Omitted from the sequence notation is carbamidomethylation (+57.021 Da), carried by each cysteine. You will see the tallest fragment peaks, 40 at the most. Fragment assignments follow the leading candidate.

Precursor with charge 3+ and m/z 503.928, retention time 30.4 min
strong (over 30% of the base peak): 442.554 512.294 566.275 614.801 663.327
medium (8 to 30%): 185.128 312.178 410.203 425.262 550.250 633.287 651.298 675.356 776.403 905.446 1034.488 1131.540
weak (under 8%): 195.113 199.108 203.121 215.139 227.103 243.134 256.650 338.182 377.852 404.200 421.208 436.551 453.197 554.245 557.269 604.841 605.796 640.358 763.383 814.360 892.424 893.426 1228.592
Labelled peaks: {"185.128": "b(2)", "195.113": "PP internal", "199.108": "PE-CO internal", "227.103": "PE internal", "256.650": "y(4)++", "312.178": "y(2)", "338.182": "y(5)++", "410.203": "y(10)+++", "421.208": "PPPE internal", "425.262": "y(3)", "442.554": "y(11)+++", "453.197": "PPEE internal", "512.294": "y(4)", "550.250": "PPPEE internal", "554.245": "PPEET internal", "557.269": "y(9)-H2O++", "566.275": "y(9)++", "605.796": "y(10)-H2O++", "614.801": "y(10)++", "651.298": "PPPEET internal", "663.327": "y(11)++", "675.356": "y(5)", "776.403": "y(6)", "905.446": "y(7)", "1034.488": "y(8)", "1131.540": "y(9)", "1228.592": "y(10)"}
Leading candidate: LAPPPEETYSLHR
Reliability: confident
Alternatives: -
Calculated monoisotopic mass: 1508.7623 Da
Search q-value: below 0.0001
Protein match: ABC1 atypical kinase-like domain-containing protein (CTHT_0067700, G0SGV4)
Order taken from the database: L1-A2, H12-R13

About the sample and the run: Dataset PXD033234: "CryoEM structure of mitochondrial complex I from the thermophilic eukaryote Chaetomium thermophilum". organism=Thermochaetoides thermophila. Experimental condition: material: purified mitochondrial complex I. Digestion was done with trypsin. Spectra were recorded on Orbitrap Fusion Lumos using HCD fragmentation.